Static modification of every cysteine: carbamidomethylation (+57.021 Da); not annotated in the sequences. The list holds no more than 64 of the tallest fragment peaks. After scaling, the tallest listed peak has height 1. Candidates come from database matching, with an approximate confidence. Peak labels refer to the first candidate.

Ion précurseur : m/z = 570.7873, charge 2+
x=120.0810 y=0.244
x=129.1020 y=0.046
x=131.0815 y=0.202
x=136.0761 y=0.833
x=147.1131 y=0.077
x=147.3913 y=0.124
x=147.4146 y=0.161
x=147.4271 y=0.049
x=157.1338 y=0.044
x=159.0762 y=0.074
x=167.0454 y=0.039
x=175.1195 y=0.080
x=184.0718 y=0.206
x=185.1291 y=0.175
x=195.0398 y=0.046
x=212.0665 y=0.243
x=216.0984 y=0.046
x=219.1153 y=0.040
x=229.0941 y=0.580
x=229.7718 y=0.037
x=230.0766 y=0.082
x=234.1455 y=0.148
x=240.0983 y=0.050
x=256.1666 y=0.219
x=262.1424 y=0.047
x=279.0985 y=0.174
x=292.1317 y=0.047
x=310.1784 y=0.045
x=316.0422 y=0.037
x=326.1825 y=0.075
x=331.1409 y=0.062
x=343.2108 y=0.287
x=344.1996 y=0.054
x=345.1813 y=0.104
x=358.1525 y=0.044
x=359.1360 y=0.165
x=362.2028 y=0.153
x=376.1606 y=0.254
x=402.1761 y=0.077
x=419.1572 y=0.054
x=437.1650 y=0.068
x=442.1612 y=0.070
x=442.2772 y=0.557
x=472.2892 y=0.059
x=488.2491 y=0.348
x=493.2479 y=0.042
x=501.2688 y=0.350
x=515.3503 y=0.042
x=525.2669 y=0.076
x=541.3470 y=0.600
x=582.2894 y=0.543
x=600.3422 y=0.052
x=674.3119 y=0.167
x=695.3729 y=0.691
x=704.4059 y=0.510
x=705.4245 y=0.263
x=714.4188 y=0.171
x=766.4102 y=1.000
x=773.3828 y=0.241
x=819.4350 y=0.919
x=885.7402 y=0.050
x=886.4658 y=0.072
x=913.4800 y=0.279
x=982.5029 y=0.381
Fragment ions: y1 +R (175.1195) | y3 +PA (343.2108) | y4 +V (442.2772) | y5 +V (541.3470) | y6 +Y (704.4059) | y7 +D (819.4350) | y8 +Y (982.5029) | b2 +SA (159.0762) | b4 +YD (437.1650) | y3-17 (326.1825) | y6-17^2 (344.1996) | b4-18 (419.1572) | a2 (131.0815) | internal-YDY (442.1612) | immonium Y (136.0761)
Peptide matches: {"SAYDYVVPAR": "99%"}
Modifications: none
Formula: C52H77N13O16
Share of listed intensity explained: 36%
Protein's organism: Trichoplusia ni
Order not fixed by the main ion series: S1-A2, P8-A9

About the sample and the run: Species in the dataset: Spodoptera frugiperda and Trichoplusia ni. The sample was digested using trypsin. The software merged each recognised isotope cluster into one peak at charge 1.